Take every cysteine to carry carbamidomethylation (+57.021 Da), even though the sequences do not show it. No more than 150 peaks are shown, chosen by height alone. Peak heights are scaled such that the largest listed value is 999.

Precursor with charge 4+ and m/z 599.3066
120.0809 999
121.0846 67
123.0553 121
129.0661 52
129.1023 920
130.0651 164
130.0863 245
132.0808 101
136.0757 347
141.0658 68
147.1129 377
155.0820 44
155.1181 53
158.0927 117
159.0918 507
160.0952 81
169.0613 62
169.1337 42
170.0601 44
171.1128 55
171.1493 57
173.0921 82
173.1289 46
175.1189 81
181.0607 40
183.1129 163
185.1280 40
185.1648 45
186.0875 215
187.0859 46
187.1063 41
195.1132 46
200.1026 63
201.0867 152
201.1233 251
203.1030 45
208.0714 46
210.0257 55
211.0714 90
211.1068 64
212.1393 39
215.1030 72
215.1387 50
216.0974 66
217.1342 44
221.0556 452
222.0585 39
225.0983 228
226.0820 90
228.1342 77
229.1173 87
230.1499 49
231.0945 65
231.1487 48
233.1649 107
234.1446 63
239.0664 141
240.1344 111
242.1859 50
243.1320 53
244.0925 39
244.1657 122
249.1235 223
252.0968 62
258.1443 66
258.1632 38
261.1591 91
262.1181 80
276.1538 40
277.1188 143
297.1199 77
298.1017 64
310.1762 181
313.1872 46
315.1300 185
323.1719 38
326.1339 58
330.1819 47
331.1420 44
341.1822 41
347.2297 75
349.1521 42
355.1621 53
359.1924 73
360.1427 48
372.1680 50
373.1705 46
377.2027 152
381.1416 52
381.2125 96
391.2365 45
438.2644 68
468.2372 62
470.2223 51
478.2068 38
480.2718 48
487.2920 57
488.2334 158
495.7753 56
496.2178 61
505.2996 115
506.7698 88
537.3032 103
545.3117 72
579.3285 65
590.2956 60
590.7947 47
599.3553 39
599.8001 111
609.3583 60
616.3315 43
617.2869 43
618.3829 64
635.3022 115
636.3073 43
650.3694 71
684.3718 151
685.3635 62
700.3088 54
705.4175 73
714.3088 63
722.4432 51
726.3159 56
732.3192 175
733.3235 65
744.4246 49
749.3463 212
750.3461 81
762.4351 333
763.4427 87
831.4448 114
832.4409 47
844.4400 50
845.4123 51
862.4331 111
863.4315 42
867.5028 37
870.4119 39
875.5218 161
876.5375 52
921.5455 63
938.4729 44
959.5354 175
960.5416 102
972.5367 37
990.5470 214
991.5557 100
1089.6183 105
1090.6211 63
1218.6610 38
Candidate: KTEEFNLENAEVDLGSLKTEK (firm)
Precursor mass error: +0.5 ppm
Explained intensity: 41%
Bonds covered: 17 of 20
Source protein: Protein HflC (TDE_1333, Q73N23)
Position in protein: 180-200
Taxon: Treponema denticola
Precursor neutral mass: 2393.197 Da
Stretches of unproven order: K1-T2, E8-A10
Annotation:
ion	m/z
y1	147.1129
y2	276.1538
y3	377.2027
y4	505.2996
y5	618.3829
y6	705.4175
y7	762.4351
y8	875.5218
y8^2+	438.2644
y9	990.5470
y9^2+	495.7753
y10	1089.6183
y10^2+	545.3117
y11	1218.6610
b2	230.1499
b3	359.1924
b4	488.2334
b5	635.3022
b6	749.3463
b7	862.4331
b15^2+	845.4123
y1-H2O	129.1023
y1-NH3	130.0863
y2-H2O	258.1443
y4-H2O	487.2920
y7-H2O	744.4246
y9-H2O	972.5367
b2-H2O	212.1393
b3-H2O	341.1822
b4-H2O	470.2223
b5-H2O	617.2869
b6-NH3	732.3192
int ENA-H2O	297.1199
int ENA	315.1300
int TEE	360.1427
int DLGS	373.1705
F immonium	120.0809
F immonium iso1	121.0846
b5 iso1	636.3073
b6-NH3 iso1	733.3235
b6 iso1	750.3461
y7 iso1	763.4427
b7 iso1	863.4315
y9 iso1	991.5557
y10 iso1	1090.6211

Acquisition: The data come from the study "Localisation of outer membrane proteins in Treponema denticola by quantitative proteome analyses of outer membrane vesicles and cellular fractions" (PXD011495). Sample organism: Treponema denticola ATCC 35405. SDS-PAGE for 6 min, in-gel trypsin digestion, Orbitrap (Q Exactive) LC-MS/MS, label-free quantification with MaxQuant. Digestion of the proteins employed trypsin. Measurements were performed with Q Exactive as the instrument.